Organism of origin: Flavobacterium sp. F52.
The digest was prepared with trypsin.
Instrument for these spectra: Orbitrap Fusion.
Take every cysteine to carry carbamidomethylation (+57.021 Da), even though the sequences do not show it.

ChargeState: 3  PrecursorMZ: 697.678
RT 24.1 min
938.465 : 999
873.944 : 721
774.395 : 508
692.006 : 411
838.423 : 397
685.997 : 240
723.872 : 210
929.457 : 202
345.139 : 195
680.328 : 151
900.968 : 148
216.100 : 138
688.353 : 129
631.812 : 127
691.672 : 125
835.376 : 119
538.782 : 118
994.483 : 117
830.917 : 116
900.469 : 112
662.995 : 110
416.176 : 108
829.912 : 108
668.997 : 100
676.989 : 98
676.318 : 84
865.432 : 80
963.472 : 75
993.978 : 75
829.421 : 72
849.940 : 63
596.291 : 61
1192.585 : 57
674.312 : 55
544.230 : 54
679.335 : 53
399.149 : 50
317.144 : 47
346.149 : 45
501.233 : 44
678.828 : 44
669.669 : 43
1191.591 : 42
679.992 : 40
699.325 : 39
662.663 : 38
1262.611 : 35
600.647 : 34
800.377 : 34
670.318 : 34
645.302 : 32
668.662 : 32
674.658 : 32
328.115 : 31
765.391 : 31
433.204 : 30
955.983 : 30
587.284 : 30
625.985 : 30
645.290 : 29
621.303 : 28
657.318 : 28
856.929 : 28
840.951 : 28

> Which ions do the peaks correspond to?
835.376,y(8)
963.472,y(9)
538.782,y(10)++
1191.591,y(11)
596.291,y(11)++
1262.611,y(12)
631.812,y(12)++
688.353,y(13)++
723.872,y(14)++
774.395,y(15)++
838.423,y(16)++
873.944,y(17)++
938.465,y(18)++
668.662,y(19)+++
216.100,b(2)
345.139,b(3)
416.176,b(4)
544.230,b(5)
587.284,y(11)-H2O++
765.391,y(15)-H2O++
829.912,y(16)-NH3++
865.432,y(17)-NH3++
929.457,y(18)-H2O++
993.978,y(19)-NH3++
328.115,b(3)-NH3
399.149,b(4)-NH3
317.144,a(3)
691.672,precursor-H2O+++
692.006,precursor-NH3+++
994.483,y(19)-NH3++ isotope
1192.585,y(11) isotope

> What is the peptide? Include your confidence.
{"SQEAQTALADLKDNSAATEK": "99%"}